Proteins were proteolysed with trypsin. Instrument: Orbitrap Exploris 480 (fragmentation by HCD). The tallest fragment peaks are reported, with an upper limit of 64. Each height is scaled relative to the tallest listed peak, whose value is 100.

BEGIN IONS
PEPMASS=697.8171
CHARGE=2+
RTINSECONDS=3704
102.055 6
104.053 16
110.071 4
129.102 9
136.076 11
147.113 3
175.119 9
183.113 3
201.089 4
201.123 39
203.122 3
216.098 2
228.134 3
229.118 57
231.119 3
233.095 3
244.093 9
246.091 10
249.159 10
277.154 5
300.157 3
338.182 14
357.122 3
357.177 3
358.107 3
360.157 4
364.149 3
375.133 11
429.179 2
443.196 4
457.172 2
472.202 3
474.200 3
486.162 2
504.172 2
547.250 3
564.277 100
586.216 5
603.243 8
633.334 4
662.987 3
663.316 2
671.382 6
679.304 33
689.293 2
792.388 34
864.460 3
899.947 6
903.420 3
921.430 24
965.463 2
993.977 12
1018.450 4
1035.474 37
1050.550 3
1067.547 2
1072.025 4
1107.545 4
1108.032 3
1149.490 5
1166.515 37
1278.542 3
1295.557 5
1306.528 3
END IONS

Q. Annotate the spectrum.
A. 102.055 (immonium E), 104.053 (immonium M), 136.076 (immonium Y), 175.119 (y1), 201.123 (a2), 216.098 (int. NE-CO), 229.118 (b2), 244.093 (int. NE), 246.091 (int. MN), 338.182 (y2), 357.122 (int. EMN-H2O), 357.177 (int. NEL), 360.157 (b3), 375.133 (int. EMN), 457.172 (b4-NH3), 472.202 (int. NELD), 474.200 (b4), 547.250 (y4-NH3), 564.277 (y4), 586.216 (b5-NH3), 603.243 (b5), 679.304 (y5), 792.388 (y6), 903.420 (y7-H2O), 921.430 (y7), 1018.450 (y8-NH3), 1035.474 (y8), 1149.490 (y9-NH3), 1166.515 (y9), 1295.557 (y10)

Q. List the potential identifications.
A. VEMNELDPEYR
Probability correct: 0.99

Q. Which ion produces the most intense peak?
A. The ion y4 gives the peak at m/z 564.277; it corresponds to the last 4 residues (PEYR), charge 1+.

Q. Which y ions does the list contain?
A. y1, y2, y4, y5, y6, y7, y8, y9 and y10.

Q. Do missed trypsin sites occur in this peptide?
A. None.